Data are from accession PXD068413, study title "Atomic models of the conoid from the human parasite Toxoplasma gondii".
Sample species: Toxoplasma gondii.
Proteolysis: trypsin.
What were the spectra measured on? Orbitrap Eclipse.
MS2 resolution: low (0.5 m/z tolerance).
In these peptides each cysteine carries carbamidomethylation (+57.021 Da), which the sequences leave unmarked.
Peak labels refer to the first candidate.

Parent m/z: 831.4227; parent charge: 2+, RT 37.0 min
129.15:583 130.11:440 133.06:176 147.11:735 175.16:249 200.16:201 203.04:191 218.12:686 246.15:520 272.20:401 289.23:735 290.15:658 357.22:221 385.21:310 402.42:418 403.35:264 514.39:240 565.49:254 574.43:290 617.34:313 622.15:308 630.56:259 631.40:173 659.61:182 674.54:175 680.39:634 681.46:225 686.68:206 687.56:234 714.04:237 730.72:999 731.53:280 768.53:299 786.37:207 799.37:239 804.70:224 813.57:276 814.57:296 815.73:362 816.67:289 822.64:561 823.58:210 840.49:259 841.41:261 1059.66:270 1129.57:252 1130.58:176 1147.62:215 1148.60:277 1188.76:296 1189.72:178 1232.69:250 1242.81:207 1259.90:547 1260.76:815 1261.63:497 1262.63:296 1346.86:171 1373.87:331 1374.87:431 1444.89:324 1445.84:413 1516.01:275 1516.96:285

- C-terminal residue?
  Lysine [K].

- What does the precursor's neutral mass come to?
  Subtract 1.00728 from the m/z and multiply the result by 2: 1660.831 Da.

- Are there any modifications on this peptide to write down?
  No, nothing to report.

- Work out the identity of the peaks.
  y1-18 129.15
y1 147.11
a2 175.16
y2-18 200.16
b2 203.04
y2 218.12
b3-18 272.20
y3 289.23
b4-18 385.21
y4 402.42
b11^2 574.43
y12^2 630.56
y7 659.61
y14^2 730.72
y8 815.73
precursor-18^2 822.64
y10 1059.66
b11-18 1129.57
b11 1147.62
y11 1188.76
y11 iso1 1189.72
a12 1232.69
y12-17 or b12-18 1242.81
y12 1259.90
b12 1260.76
b12 iso1 1261.63
b13 1373.87
b14 1444.89
b15 1516.01
b15 iso1 1516.96

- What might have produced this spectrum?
  SDSIAEEDRGSILAAK (99%)

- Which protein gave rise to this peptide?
  Uncharacterized protein (TGME49_273310, A0A125YTC4), residues 65 to 80.

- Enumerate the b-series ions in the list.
  b2, b11, b12, b13, b14 and b15.

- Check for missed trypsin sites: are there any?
  The chain stayed uncut after R9, which makes 1.

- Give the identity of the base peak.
  m/z 730.72 represents y14^2, namely the last 14 residues (SIAEEDRGSILAAK), charge 2+.